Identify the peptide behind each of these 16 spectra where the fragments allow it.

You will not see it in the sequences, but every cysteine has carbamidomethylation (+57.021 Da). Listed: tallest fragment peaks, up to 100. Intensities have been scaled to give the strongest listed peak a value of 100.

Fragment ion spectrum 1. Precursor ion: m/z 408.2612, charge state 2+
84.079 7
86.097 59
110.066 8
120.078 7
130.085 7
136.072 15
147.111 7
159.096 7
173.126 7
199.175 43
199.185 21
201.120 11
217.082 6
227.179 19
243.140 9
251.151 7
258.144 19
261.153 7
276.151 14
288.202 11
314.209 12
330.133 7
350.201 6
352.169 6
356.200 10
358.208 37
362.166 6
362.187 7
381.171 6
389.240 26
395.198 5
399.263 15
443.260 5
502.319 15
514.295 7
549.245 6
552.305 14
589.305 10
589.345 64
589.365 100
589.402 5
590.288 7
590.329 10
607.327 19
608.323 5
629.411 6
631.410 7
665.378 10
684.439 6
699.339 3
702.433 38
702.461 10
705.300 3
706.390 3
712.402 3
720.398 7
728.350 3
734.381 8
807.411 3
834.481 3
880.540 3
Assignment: LLSLLEK - favoured or LISLIEK - outside chance
Measured neutral mass: 814.508 Da
Peak annotations (first sequence): y5 (589.365); immonium L/I (86.097); y6 (702.433); y3 (389.240); b2 (227.179); y2-18 (258.144); prec-18(2+) (399.263); y4 (502.319); y2 (276.151); b3 (314.209); y1-17 (130.085); y1 (147.111); y6-18 (684.439)

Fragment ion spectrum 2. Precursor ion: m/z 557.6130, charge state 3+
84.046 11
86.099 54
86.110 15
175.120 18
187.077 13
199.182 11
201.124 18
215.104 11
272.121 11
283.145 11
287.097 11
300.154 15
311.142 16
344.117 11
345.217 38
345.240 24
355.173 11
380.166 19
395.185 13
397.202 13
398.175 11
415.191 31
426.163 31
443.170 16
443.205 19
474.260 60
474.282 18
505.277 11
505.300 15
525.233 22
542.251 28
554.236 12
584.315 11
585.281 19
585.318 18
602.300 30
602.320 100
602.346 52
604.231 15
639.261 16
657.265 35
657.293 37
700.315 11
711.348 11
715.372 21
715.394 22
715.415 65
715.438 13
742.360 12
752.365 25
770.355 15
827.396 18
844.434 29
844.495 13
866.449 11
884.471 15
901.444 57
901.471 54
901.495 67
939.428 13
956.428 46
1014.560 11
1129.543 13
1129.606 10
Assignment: NGDGVVDIGELQEGLR - secure
Modified residues: none
Calculated mass: 1669.8271 Da
Error: -6.0 ppm
Intensity explained: 46%
Protein: Mitochondrial adenyl nucleotide antiporter SLC25A24 (SLC25A24, Q6NUK1)
Residues: 34-49
Protein's organism: Homo sapiens
Measured neutral mass: 1669.817 Da
Stretches of unproven order: N1-D3, E13-L15
Peak annotations: y5 (602.320); y6 (715.415); y4 (474.260); y8 (901.471); immonium L/I (86.099); b10 (956.428); b7 (657.293); b5-17 (426.163); b6 (542.251); b8-18 (752.365); b6-17 (525.233); y1 (175.120); b9 (827.396); b7-18 (639.261); b8 (770.355); int. IGE (300.154); b3 (287.097); y5-18 (584.315); immonium E-18 (84.046); int. VD (215.104); int. DGV (272.121); b4 (344.117); y9 (1014.560); y10 (1129.606)

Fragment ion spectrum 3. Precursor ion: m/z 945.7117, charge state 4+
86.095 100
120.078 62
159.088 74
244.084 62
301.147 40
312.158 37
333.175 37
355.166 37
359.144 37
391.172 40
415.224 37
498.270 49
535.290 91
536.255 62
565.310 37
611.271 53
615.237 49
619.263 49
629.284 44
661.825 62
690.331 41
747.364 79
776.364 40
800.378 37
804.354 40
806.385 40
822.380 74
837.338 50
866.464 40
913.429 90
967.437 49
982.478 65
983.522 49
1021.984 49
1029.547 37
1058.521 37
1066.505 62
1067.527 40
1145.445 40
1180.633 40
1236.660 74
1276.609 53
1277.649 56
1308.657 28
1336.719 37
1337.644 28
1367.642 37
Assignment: SPDSLHYISPNGVNEYLTALWSVGLVIQDYDADK - uncertain
Measured neutral mass: 3778.818 Da
Peak annotations: immonium L/I (86.095); b8 (913.429); b9-18 (982.478); y9 (1066.505); y5 (611.271); y23-17(2+) (1276.609); y7-17 (837.338); y8 (967.437); y3 (333.175); b13 (1367.642)

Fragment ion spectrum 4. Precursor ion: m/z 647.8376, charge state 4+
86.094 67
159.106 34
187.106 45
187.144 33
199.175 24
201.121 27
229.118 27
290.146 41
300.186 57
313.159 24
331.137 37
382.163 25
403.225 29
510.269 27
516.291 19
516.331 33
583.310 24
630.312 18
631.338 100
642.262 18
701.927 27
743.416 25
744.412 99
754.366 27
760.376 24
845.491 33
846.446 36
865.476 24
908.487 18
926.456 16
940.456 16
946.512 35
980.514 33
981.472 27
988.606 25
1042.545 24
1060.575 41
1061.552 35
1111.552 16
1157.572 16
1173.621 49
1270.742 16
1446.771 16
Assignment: SVLLCGIEAQACILNTTLDLLDR - probable
Modified residues: only the fixed ones
Calculated mass: 2587.3350 Da
Error: -5.3 ppm
Intensity explained: 50%
Protein: Isochorismatase domain-containing protein 2 (ISOC2, Q96AB3)
Residues: 103-125
Protein's organism: Homo sapiens
Measured neutral mass: 2587.321 Da
Stretches of unproven order: S1-V2, L4-G6, E8-A11, C12-I13, D19-L20, D22-R23
Peak annotations: y5 (631.338); y6 (744.412); immonium L/I (86.094); b3 (300.186); y10 (1173.621); b2 (187.106); y2 (290.146); y9 (1060.575); y8 (946.512); y3 (403.225); int. LD-28 (201.121); int. LD (229.118); b7 (743.416); y9-18 (1042.545); b6 (630.312); y12 (1446.771)

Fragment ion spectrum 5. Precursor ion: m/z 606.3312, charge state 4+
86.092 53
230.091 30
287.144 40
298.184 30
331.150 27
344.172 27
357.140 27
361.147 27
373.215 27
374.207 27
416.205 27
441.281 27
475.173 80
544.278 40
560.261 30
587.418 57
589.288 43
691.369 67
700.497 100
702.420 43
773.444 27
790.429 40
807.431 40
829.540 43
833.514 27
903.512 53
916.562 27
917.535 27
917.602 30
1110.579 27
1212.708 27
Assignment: QYSPLLAAFTTQGQSELTLLLK - uncertain
Measured neutral mass: 2421.296 Da
Peak annotations: y6 (700.497); y5 (587.418); y7 (829.540); b5 (589.288); b3-18 (361.147); y8 (916.562); y17(2+) (917.535)

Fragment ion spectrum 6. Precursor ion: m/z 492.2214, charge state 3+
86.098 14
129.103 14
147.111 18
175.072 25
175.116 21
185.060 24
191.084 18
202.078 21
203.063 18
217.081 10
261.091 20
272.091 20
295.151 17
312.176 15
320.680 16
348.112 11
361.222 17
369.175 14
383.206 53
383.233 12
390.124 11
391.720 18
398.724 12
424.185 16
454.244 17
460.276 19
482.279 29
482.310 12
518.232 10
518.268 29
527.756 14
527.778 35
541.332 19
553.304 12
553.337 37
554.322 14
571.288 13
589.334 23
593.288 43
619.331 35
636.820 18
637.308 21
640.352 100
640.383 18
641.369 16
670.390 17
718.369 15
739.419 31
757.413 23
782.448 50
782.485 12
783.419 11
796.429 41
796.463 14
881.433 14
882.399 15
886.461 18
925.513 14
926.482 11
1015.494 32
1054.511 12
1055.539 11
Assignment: DSSMEEGVSAVAHR - secure
Modified residues: none
Calculated mass: 1473.6518 Da
Error: -6.4 ppm
Intensity explained: 37%
Protein: V-type proton ATPase 116 kDa subunit a 3 (TCIRG1, Q13488)
Residues: 338-351
Protein's organism: Homo sapiens
Measured neutral mass: 1473.642 Da
Stretches of unproven order: D1-S2, S9-A10
Peak annotations: y6 (640.352); y3 (383.206); y11(2+) (593.288); y8 (796.429); y7 (739.419); y4 (482.279); a2 (175.072); y1 (175.116); b3-18 (272.091); b2 (203.063); y9-18(2+) (454.244); y2-17 (295.151); y6(2+) (320.680); y2 (312.176); y10(2+) (527.756); y8(2+) (398.724); y10 (1054.511)

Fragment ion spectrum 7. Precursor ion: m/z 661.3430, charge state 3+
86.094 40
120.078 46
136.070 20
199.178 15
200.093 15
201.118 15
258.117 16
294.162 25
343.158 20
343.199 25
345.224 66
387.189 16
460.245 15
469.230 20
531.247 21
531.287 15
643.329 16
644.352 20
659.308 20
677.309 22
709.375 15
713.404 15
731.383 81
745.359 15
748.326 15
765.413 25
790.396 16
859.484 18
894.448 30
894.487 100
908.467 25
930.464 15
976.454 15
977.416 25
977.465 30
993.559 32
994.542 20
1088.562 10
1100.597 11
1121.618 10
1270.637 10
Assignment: IALSEEFAQVYSLADGIR - probable
Modified residues: none
Calculated mass: 1981.0157 Da
Error: -4.3 ppm
Intensity explained: 18%
Protein: Zinc finger ZZ-type and EF-hand domain-containing protein 1 (ZZEF1, O43149)
Residues: 1365-1382
Protein's organism: Homo sapiens
Measured neutral mass: 1981.007 Da
Stretches of unproven order: I1-E6, A8-V10, Y11-L13, A14-D15, G16-R18
Peak annotations: y3 (345.224); immonium L/I (86.094); b7 (790.396); int. SLAD (387.189); b6 (643.329); y5 (531.287); b10 (1088.562)

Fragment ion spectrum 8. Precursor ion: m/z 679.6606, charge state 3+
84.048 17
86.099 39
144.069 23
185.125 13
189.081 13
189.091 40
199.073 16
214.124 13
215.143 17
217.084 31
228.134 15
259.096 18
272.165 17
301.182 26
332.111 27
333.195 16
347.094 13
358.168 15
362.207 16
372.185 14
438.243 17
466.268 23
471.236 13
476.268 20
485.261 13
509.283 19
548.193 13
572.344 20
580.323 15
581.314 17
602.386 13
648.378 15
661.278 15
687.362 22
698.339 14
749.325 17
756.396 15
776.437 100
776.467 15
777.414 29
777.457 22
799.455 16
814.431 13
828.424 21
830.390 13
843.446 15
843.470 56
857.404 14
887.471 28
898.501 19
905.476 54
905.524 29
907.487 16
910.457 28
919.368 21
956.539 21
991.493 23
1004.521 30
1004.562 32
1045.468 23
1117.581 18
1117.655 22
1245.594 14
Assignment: VQFQDMCATIGVDPLASGK - probable
Modified residues: only the fixed ones
Calculated mass: 2035.9707 Da
Error: -5.3 ppm
Intensity explained: 12%
Protein: Vacuolar-sorting protein SNF8 (SNF8, Q96H20)
Residues: 66-84
Protein's organism: Homo sapiens
Measured neutral mass: 2035.960 Da
Stretches of unproven order: V1-Q2, F3-M6, C7-T9, G11-V12, P14-L15, A16-K19
Peak annotations: immonium L/I (86.099); y7 (687.362); y10 (956.539); y6 (572.344); b6 (749.325); y4 (362.207); b2 (228.134); y9 (843.446)
Probably co-isolated: DTSEDIEELVEPVAAHGPK, charge 3, m/z 679.33; its peaks: y4 (438.243); y5 (509.283); y6 (580.323); y8 (776.437); y9 (905.476)

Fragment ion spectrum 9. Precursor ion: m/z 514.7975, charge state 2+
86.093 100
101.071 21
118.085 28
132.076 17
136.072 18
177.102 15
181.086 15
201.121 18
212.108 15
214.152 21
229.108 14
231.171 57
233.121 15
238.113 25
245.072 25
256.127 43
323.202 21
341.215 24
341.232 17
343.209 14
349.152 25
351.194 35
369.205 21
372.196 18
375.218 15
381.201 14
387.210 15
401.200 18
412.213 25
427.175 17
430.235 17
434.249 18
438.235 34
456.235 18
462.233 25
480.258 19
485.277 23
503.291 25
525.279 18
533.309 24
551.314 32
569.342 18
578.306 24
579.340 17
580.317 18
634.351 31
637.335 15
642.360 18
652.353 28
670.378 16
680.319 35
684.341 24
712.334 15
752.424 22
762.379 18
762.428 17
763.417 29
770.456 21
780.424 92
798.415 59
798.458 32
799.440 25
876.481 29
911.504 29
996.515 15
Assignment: GPTISLTQIV - probable
Modified residues: none
Calculated mass: 1027.5914 Da
Error: -10.6 ppm
Intensity explained: 41%
Protein: V-type proton ATPase subunit S1 (ATP6AP1, Q15904)
Residues: 461-470
Protein's organism: Homo sapiens
Measured neutral mass: 1027.580 Da
Stretches of unproven order: G1-T3, L6-T7
Peak annotations: immonium L/I (86.093); b8-18 (780.424); b8 (798.415); y2 (231.171); b3 (256.127); b4-18 (351.194); b5-18 (438.235); b6-18 (551.314); b9 (911.504); b7-18 (652.353); y1 (118.085); b3-18 (238.113); y3-18 (341.215); immonium Q (101.071); b4 (369.205); b5 (456.235); b7 (670.378)

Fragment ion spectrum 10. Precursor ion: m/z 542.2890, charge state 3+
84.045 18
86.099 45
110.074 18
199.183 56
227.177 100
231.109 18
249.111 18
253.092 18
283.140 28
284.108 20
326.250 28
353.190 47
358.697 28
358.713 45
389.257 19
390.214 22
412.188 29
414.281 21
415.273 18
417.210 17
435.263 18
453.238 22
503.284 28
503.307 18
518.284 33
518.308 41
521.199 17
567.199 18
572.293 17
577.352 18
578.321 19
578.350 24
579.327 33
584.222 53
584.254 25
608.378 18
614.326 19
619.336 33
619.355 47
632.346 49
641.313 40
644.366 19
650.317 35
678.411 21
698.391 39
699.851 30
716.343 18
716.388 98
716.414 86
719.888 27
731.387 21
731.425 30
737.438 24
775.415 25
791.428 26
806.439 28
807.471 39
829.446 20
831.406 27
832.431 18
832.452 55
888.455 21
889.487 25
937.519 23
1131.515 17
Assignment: LLVPANEGDPTETLR - secure
Modified residues: none
Calculated mass: 1623.8468 Da
Error: -1.0 ppm
Intensity explained: 36%
Protein: Tumor necrosis factor receptor superfamily member 10B (TNFRSF10B, O14763)
Residues: 325-339
Protein's organism: Homo sapiens
Measured neutral mass: 1623.845 Da
Stretches of unproven order: P4-A5, T13-R15
Peak annotations: b2 (227.177); y6 (716.388); a2 (199.183); immonium L/I (86.099); y12-18(2+) (641.313); y6-18 (698.391); y12(2+) (650.317); y5 (619.336); y4 (518.284); y13(2+) (699.851); y6(2+) (358.697); b3 (326.250); int. PAN (283.140); y7 (831.406); y8 (888.455); y3 (389.257); b6 (608.378); immonium E-18 (84.045); y10 (1131.515)

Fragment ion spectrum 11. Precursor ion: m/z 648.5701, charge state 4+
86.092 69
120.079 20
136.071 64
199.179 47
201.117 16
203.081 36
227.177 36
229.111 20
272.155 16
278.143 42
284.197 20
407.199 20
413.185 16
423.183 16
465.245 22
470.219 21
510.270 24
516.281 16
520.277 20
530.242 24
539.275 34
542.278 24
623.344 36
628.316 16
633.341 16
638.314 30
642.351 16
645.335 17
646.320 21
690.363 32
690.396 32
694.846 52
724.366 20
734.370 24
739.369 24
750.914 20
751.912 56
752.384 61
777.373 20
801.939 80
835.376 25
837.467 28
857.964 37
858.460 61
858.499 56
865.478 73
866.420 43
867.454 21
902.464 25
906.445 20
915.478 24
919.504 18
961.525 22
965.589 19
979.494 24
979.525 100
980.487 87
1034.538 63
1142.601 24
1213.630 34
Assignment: AATTGHVIDIYACALDQTGLLEMK - probable
Modified residues: only the fixed ones
Calculated mass: 2590.2771 Da
Error: -10.0 ppm
Intensity explained: 23%
Protein: Protein transport protein Sec23A (SEC23A, Q15436)
Residues: 338-361
Protein's organism: Homo sapiens
Measured neutral mass: 2590.251 Da
Stretches of unproven order: A1-V7, I8-D9, C13-L15, Q17-T18, G19-L20, E22-K24
Peak annotations: b10 (979.525); y9 (1034.538); b9 (866.420); b12 (1213.630); y6 (690.396); b7 (638.314); y8-17 (902.464); b11 (1142.601); b10-18 (961.525); int. GLL (284.197); y3 (407.199); y4 (520.277); y8 (919.504)

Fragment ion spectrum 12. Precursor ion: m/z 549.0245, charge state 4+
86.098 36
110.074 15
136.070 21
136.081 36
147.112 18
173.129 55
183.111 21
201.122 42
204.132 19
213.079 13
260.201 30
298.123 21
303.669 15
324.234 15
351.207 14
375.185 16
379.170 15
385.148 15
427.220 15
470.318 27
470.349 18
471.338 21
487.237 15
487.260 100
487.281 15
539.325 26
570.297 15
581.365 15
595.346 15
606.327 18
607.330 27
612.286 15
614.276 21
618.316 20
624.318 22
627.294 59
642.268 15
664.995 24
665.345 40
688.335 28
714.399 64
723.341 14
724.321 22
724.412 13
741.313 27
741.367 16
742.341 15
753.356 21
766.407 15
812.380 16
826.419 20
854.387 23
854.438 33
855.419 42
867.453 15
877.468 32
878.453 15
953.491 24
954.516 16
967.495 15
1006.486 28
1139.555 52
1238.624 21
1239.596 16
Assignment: SLLGSISCHVLCLEHPGSAR - probable
Modified residues: only the fixed ones
Calculated mass: 2192.0830 Da
Error: -6.4 ppm
Intensity explained: 33%
Protein: Protein mono-ADP-ribosyltransferase PARP10 (PARP10, Q53GL7)
Residues: 503-522
Protein's organism: Homo sapiens
Measured neutral mass: 2192.069 Da
Stretches of unproven order: S1-L2, G4-C8, L11-L13, P16-R20
Peak annotations: y5 (487.260); y17(3+) (627.294); a2 (173.129); y10 (1139.555); b2 (201.122); immonium L/I (86.098); y12(2+) (688.335); y18(3+) (664.995); y6 (624.318); b2-18 (183.111); y7 (753.356); y11 (1238.624); int. HPGS (379.170); immonium H (110.074)

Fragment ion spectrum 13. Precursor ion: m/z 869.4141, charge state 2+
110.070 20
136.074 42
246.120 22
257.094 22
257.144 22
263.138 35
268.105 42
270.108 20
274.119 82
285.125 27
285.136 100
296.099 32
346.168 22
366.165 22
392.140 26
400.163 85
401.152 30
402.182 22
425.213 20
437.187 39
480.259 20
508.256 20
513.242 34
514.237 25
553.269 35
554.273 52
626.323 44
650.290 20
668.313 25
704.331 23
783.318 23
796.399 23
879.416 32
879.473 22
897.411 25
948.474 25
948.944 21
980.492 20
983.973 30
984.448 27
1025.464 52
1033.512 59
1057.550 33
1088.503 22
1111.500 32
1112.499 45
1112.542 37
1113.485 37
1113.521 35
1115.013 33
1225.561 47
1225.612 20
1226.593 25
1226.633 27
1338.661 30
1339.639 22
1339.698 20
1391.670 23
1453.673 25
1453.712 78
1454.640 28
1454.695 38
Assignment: FHDLLSQLDDQYSR with an M+1 precursor - probable
Modified residues: none
Calculated mass: 1735.8166 Da
Intensity explained: 28%
Measured neutral mass: 1736.814 Da (M+1 peak)
Stretches of unproven order: F1-H2, S6-L8, Y12-R14
Peak annotations: b2 (285.136); b3 (400.163); y4 13C (554.273); y9 13C (1112.499); b5 (626.323); immonium Y (136.074); y4 (553.269); b4 (513.242); y9 (1111.500); y6 (783.318); a2 (257.144); immonium H (110.070); y3 (425.213); y5-18 (650.290)

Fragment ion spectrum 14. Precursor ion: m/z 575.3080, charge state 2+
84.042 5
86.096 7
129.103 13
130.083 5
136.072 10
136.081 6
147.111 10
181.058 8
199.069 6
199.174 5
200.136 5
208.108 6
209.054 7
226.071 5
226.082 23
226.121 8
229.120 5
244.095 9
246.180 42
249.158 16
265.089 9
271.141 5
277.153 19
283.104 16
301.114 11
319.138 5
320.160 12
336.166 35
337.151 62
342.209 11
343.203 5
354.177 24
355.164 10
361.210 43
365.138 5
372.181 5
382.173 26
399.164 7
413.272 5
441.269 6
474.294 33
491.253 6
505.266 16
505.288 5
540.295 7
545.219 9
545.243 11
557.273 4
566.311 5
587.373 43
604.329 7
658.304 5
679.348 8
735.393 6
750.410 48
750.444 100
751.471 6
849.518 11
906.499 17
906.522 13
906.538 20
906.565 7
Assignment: ENGVYLIDVK - secure
Modified residues: none
Calculated mass: 1148.6077 Da
Error: -5.5 ppm
Intensity explained: 55%
Protein: Filamin-A (FLNA, P21333)
Residues: 2396-2405
Protein's organism: Homo sapiens
Measured neutral mass: 1148.601 Da
Stretches of unproven order: E1-N2
Peak annotations: y6 (750.444); y5 (587.373); y3 (361.210); y2 (246.180); y4 (474.294); b4-18 (382.173); b2-18 (226.082); int. YL (277.153); int. YL-28 (249.158); int. YLID (505.266); b3-18 (283.104); y1-18 (129.103); y8 (906.522); int. GVY (320.160); y7 (849.518); b3 (301.114); b5-18 (545.243); y1 (147.111); b2 (244.095); immonium L/I (86.096); int. LIDV (441.269); int. NGV (271.141); y3-18 (343.203); int. ID (229.120); prec-18(2+) (566.311)

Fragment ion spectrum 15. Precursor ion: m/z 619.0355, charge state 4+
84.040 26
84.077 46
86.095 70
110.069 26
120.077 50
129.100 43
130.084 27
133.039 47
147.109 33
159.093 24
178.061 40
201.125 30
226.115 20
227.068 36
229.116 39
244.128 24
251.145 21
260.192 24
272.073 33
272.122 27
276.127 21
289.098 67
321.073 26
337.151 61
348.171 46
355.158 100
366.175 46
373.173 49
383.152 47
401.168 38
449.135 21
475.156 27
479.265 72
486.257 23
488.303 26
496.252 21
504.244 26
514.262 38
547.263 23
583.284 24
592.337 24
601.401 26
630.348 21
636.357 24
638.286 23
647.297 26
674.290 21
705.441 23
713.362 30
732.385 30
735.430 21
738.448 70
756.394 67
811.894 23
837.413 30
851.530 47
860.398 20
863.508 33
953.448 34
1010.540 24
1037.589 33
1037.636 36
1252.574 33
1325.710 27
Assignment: EDGVLCCQGECQWLHLDLIK - probable
Modified residues: only the fixed ones
Calculated mass: 2472.1236 Da
Error: -4.3 ppm
Intensity explained: 32%
Protein: Spermidine synthase (SRM, P19623)
Residues: 199-218
Protein's organism: Homo sapiens
Measured neutral mass: 2472.113 Da
Stretches of unproven order: E1-V4, L5-C6, C7-Q8, G9-E10, C11-W13, D17-L18, I19-K20
Peak annotations: int. LHLD (479.265); y6 (738.448); immonium L/I (86.095); y12(2+) (756.394); a4 (373.173); y7 (851.530); b4-18 (383.152); b4 (401.168); b2-18 (227.068); y10 (1325.710); y1-17 (130.084); immonium H (110.069); y4 (488.303); y5 (601.401); immonium W (159.093); y2 (260.192); y13-17(2+) (811.894); b6 (674.290)

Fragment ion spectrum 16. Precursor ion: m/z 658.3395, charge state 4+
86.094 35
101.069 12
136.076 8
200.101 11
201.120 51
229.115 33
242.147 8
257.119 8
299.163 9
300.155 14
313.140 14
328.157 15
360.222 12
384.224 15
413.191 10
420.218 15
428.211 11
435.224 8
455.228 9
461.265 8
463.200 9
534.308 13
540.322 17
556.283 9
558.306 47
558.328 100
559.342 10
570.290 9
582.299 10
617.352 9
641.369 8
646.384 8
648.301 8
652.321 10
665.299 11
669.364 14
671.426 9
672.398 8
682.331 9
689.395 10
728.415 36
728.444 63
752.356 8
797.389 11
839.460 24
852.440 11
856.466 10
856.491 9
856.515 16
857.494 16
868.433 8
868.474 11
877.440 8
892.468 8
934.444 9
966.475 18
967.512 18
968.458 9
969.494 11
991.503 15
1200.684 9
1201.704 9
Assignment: DIAQQLQATCTSLGSSIQGLPTNVK - probable
Modified residues: only the fixed ones
Calculated mass: 2629.3381 Da
Error: -3.5 ppm
Intensity explained: 46%
Protein: Perilipin-3 (PLIN3, O60664)
Residues: 332-356
Protein's organism: Homo sapiens
Measured neutral mass: 2629.329 Da
Stretches of unproven order: D1-I2, Q7-T9, C10-I17, G19-L20, N23-K25
Peak annotations: y5 (558.328); y7 (728.444); a2 (201.120); immonium L/I (86.094); b2 (229.115); y8-17 (839.460); y5-18 (540.322); b3 (300.155); b6 (669.364); immonium Q (101.069); y3 (360.222); b9 (969.494); int. AQ (200.101); b4 (428.211); b6-17 (652.321); b5 (556.283); y8 (856.491); y4 (461.265)

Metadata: The biological material was derived from Homo sapiens. For digestion, trypsin was used. The mass spectrometer used for acquisition was TripleTOF 5600.